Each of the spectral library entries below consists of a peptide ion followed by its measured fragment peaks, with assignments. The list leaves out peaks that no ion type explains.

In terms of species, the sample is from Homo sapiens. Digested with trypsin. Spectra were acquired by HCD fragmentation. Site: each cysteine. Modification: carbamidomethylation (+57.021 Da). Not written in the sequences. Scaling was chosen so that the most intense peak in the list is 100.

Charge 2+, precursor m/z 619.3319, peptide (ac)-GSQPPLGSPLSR
(100.040;2) (b1)
(101.072;2) (imm Q)
(169.061;5) (b2-H2O)
(175.119;1) (y1)
(187.072;5) (b2)
(198.088;8) (internal SQ-H2O)
(216.098;6) (internal SQ)
(297.119;17) (b3-H2O)
(308.197;3) (internal PPL)
(315.130;5) (b3)
(412.183;3) (b4)
(413.743;11) (y8++)
(452.251;2) (internal PPLGS)
(453.263;1) (y9-H2O++)
(462.270;100) (y9++)
(472.288;5) (y4)
(517.294;2) (y10-H2O++)
(559.320;3) (y5)
(616.342;12) (y6)
(729.426;3) (y7)
(826.479;27) (y8)
(923.532;56) (y9)
(1034.564;1) (y10-NH3)
Probability correct: 0.99

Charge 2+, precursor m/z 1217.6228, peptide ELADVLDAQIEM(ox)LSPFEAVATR
(175.120;13) (y1)
(187.073;7) (internal AD)
(187.109;3) (internal DV-CO)
(215.104;3) (internal DV)
(215.141;8) (a2)
(229.120;3) (internal LD)
(243.135;10) (b2)
(276.168;17) (y2)
(286.142;8) (internal ADV)
(296.162;11) (b3-H2O)
(300.158;11) (internal LAD)
(315.131;2) (internal DAQ)
(328.189;9) (internal DVL)
(347.206;61) (y3)
(399.227;8) (internal LADV)
(411.191;39) (b4-H2O)
(428.218;10) (internal LDAQ)
(429.201;33) (b4)
(443.219;3) (internal DVLD)
(446.276;21) (y4)
(510.260;30) (b5-H2O)
(517.313;32) (y5)
(528.270;37) (b5)
(623.347;12) (b6-H2O)
(641.350;17) (b6)
(646.353;10) (y6)
(738.369;10) (b7-H2O)
(756.386;17) (b7)
(809.412;12) (b8-H2O)
(827.423;18) (b8)
(890.480;100) (y8)
(937.465;6) (b9-H2O)
(955.479;24) (b9)
(977.513;88) (y9)
(1050.548;8) (b10-H2O)
(1068.563;12) (b10)
(1090.596;30) (y10)
(1173.640;12) (y11-CH4SO)
(1197.609;6) (b11)
(1237.637;20) (y11)
(1302.677;34) (y12-CH4SO)
(1348.678;6) (y12-H2O)
(1366.673;47) (y12)
(1415.761;16) (y13-CH4SO)
(1440.715;3) (b13-NH3)
(1479.765;30) (y13)
(1543.823;7) (y14-CH4SO)
(1590.802;4) (y14-NH3)
(1607.816;12) (y14)
(1608.808;16) (y14 isotope)
(1614.850;7) (y15-CH4SO)
(1729.890;11) (y16-CH4SO)
(1793.888;11) (y16)
(1842.983;3) (y17-CH4SO)
(1906.977;7) (y17)
Probability correct: 0.99

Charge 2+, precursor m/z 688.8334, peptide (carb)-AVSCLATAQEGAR
(101.071;32) (imm Q)
(102.055;13) (imm E)
(115.051;8) (b1)
(133.043;10) (imm C(cam))
(175.119;13) (y1)
(186.124;9) (a2)
(200.103;5) (internal AQ)
(214.119;57) (b2)
(248.070;21) (internal SC)
(283.141;11) (b3-H2O)
(301.150;20) (b3)
(303.178;16) (y3)
(329.128;5) (internal VSC-H2O)
(347.138;5) (internal VSC)
(361.154;12) (internal SCL)
(432.221;15) (y4)
(443.170;17) (b4-H2O)
(461.180;10) (b4)
(560.279;30) (y5)
(574.268;21) (b5)
(631.318;42) (y6)
(645.302;5) (b6)
(732.363;86) (y7)
(785.385;13) (y8-H2O)
(803.400;100) (y8)
(916.484;53) (y9)
(1076.513;25) (y10)
(1163.546;40) (y11)
Probability correct: 0.99

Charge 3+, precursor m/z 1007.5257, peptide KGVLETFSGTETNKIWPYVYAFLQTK
(120.080;15) (imm F)
(129.102;59) (y1-H2O)
(136.075;13) (imm Y)
(147.112;4) (y1)
(159.091;6) (imm W)
(212.102;4) (internal QT-H2O)
(230.112;4) (internal QT)
(230.149;3) (y2-H2O)
(233.127;25) (internal PY-CO)
(243.145;4) (internal NK)
(248.159;16) (y2)
(261.123;24) (internal PY)
(267.179;5) (b3-H2O)
(285.190;14) (b3)
(300.169;7) (internal IW)
(343.196;3) (internal LQT)
(344.190;5) (internal TNK)
(358.206;13) (y3-H2O)
(359.191;16) (y3-NH3)
(360.190;25) (internal PYV)
(376.216;7) (y3)
(398.275;17) (b4)
(476.259;33) (y8-H2O++)
(489.298;25) (y4)
(523.250;7) (internal PYVY)
(527.315;20) (b5)
(566.285;5) (b11-H2O++)
(594.292;5) (internal PYVYA)
(615.325;4) (y10++)
(628.363;4) (b6)
(636.372;24) (y5)
(707.398;18) (y6)
(708.373;13) (y11++)
(741.357;13) (internal PYVYAF)
(775.432;18) (b7)
(794.419;31) (b15-H2O++)
(794.916;33) (b15-NH3++)
(803.422;29) (b15++)
(862.461;6) (b8)
(870.467;24) (y7)
(896.465;7) (b16++)
(969.531;14) (y8)
(1002.504;12) (b10-H2O)
(1020.528;7) (b10)
(1132.582;21) (y9)
(1149.577;16) (b11)
(1229.652;100) (y10)
(1364.675;6) (b13)
(1398.700;4) (y11-NH3)
(1415.728;53) (y11)
(1416.735;57) (y11 isotope)
(1528.825;16) (y12)
Probability correct: 0.99

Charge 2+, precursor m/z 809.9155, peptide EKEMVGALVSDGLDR
(175.120;11) (y1)
(240.136;23) (b2-H2O)
(258.147;10) (b2)
(369.176;4) (b3-H2O)
(387.186;9) (b3)
(389.188;5) (internal KEM)
(460.258;34) (y4)
(500.221;8) (b4-H2O)
(518.233;6) (b4)
(575.282;6) (y5)
(617.306;6) (b5)
(662.319;10) (y6)
(745.397;5) (y14++)
(761.387;21) (y7)
(800.917;9) (parent-H2O++)
(801.411;16) (parent-NH3++)
(874.461;17) (y8)
(945.506;19) (y9)
(1002.534;100) (y10)
(1101.594;30) (y11)
(1232.632;20) (y12)
(1361.663;31) (y13)
Probability correct: 0.99

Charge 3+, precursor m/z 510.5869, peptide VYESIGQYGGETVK
(129.102;7) (y1-H2O)
(130.086;3) (y1-NH3)
(136.075;95) (imm Y)
(147.112;12) (y1)
(173.128;10) (internal SI-CO)
(186.087;14) (internal GQ)
(199.071;4) (internal ES-H2O)
(201.123;6) (internal SI)
(217.081;2) (internal ES)
(221.091;2) (internal YG)
(235.143;32) (a2)
(244.092;4) (internal GGE)
(246.181;8) (y2)
(263.138;24) (b2)
(265.116;6) (internal YE-CO)
(288.119;2) (internal GET)
(293.112;15) (internal YE)
(295.660;1) (y6++)
(299.170;2) (internal IGQ)
(345.139;7) (internal GGET)
(347.228;13) (y3)
(362.133;10) (internal YES-H2O)
(377.191;5) (y7++)
(380.146;7) (internal YES)
(386.200;1) (internal SIGQ)
(392.180;8) (b3)
(432.214;6) (y8-H2O++)
(461.203;16) (b4-H2O)
(476.274;2) (y4)
(479.212;12) (b4)
(493.229;2) (internal YESI)
(533.292;19) (y5)
(572.302;4) (y6-H2O)
(574.288;11) (b5-H2O)
(590.313;100) (y6)
(649.317;2) (b6)
(753.374;64) (y7)
(777.378;5) (b7)
(864.403;11) (y8-NH3)
(881.432;2) (y8)
(938.452;17) (y9)
(1138.572;1) (y11)
Probability correct: 0.99